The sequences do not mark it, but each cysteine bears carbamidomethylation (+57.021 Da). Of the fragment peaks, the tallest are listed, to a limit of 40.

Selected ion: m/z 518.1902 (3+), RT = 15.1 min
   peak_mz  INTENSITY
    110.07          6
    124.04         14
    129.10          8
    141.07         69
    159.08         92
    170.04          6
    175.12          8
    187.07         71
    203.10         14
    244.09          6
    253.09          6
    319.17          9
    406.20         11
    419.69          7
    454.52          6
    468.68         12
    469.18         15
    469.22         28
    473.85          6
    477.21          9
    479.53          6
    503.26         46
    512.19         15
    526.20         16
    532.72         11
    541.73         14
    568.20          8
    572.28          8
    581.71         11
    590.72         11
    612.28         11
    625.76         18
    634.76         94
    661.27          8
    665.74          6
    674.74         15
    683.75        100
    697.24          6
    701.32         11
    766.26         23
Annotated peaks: {"y1 +R": 175.12, "y3 +SG": 319.17, "y4 +S": 406.20, "y5 +P": 503.26, "y8^2 +HES[Phospho]": 468.68, "y9^2 +D": 526.20, "y10^2 +E": 590.72, "y12^2 +GE": 683.75, "b2 +GE": 187.07, "b3 +G": 244.09, "y6-98": 572.28, "y7-98": 701.32, "y8-98^2": 419.69, "y9-98^2": 477.21, "y10-98^2": 541.73, "y10-18^2": 581.71, "y12-98^2": 634.76, "y12-18^2": 674.74, "a2": 159.08, "parent-18^3": 512.19, "DH internal": 253.09, "H immonium": 110.07, "y8^2 isotope": 469.18}
Peptide: GEGEEDHES[Phospho]PSSGR (0.99)
PTMs: phosphorylation on S9
Chemical formula: C56H86N19O31P
From protein: E3 ubiquitin-protein ligase RNF146 (RNF146, Q9NTX7)
Position in protein: 264-277
Stretches of unproven order: G1-E2, H7-S9, S12-G13

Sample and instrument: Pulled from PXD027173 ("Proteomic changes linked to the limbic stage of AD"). Sample from Homo sapiens. Recorded for this sample: material: brain tissue, entorhinal cortex; clinical group: Alzheimer's disease (Braak stage III-IV); extract: Fe(III)-IMAC phosphopeptide enrichment. The enzyme used for digestion was trypsin. MS/MS on Q Exactive HF, fragmentation by HCD.